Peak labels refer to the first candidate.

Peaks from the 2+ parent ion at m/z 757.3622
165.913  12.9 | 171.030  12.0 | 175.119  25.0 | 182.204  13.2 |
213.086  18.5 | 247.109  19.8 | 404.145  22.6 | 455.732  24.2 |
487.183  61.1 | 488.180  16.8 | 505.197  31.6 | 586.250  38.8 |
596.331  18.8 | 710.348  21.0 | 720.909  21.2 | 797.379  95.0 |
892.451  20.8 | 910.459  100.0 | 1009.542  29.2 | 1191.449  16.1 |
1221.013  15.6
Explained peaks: {"y1": 175.119, "y5": 710.348, "y6": 797.379, "y7": 910.459, "y7++": 455.732, "y8": 1009.542, "b3": 404.145, "b4": 505.197, "y7-H2O": 892.451, "b4-H2O": 487.183, "b5-H2O": 586.250, "a2": 247.109}
Assignment: (-17.03)-QYETVLSDYEKR
ID confidence: 0.99
Not ruled out: none
Modifications: cyclisation to pyroglutamate on the N-terminus | Mass error: +0.1 ppm | Intensity explained: 77% | Taxon: Aquifex aeolicus | Measured neutral mass: 1512.710 Da | Order taken from the database: Q1-E3, D8-K11

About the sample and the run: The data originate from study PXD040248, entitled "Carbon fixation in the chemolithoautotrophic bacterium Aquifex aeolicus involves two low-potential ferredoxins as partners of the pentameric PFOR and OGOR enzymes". In terms of species, the sample is from Aquifex aeolicus. Shotgun proteomic profiling of the chemolithoautotrophic hyperthermophile Aquifex aeolicus grown on hydrogen, thiosulfate and CO2, to check which carbon fixation enzymes (reverse TCA cycle, putative Wood-Ljungdahl-like pathway) are produced. These two runs are duplicate total-protein extracts prepared with the S-Trap method; there is no experimental contrast. Digestion: trypsin. Spectra were acquired by HCD fragmentation; the instrument was Q Exactive.